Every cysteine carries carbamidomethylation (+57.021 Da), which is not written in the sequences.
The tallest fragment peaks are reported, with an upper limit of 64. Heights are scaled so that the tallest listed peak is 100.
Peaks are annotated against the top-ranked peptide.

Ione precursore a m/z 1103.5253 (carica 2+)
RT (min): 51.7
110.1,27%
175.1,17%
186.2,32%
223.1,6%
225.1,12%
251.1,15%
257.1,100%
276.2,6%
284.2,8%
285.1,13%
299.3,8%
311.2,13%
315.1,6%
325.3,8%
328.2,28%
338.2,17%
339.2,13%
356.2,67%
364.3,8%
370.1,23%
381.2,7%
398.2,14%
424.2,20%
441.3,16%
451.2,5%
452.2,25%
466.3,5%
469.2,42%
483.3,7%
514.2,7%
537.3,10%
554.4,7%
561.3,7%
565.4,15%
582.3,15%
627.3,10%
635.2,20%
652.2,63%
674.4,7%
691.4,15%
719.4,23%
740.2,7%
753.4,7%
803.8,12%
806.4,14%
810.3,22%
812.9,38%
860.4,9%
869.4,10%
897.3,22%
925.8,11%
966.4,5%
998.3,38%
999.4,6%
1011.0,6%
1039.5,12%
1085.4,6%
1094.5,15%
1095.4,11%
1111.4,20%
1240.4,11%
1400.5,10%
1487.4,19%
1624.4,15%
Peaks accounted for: y1 +R 175.1, y5 652.2, y6 +T 753.4, y7 +G 810.3, y8 +S 897.3, y9 +T 998.3, y10 +I 1111.4, y11 +E 1240.4, y12 +C 1400.5, y13 +S 1487.4, y14^2 +H 812.9, y15^2 +L 869.4, y18^2 +AVL 1011.0, b2 +AN 186.2, b3 +A 257.1, b4 +V 356.2, b5 +L 469.2, b6 +L 582.3, b7 +H 719.4, b8 +S 806.4, b9 +C 966.4, y5-NH3 635.2, y14-H2O^2 803.8, y15-H2O^2 860.4, b5-H2O 451.2, b5-NH3 452.2, b6-NH3 565.4, a4 328.2, a5 441.3, a6 554.4, a7 691.4, y2 or b4-H2O 338.2, y16^2 or b18-H2O^2 925.8, precursor-H2O^2 1094.5, imm. H 110.1, y9 isotope 999.4
Proposed sequence: ANAVLLHSCEITSGTPGCYR
Estimated probability: 0.99
Modified residues: only the fixed ones
Share of listed intensity explained: 74%
Bond coverage: 15 of 19
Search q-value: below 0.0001
Observed mass: 2205.036 Da

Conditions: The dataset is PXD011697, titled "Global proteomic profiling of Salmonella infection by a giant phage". Organism(s): Salmonella phage SPN3US. Experimental condition: material: cells; medium: M9CA medium with glucose. The peptides result from digestion with trypsin. The instrument was Orbitrap Fusion Lumos. Fragment masses are of low resolution, good to about 0.5 m/z.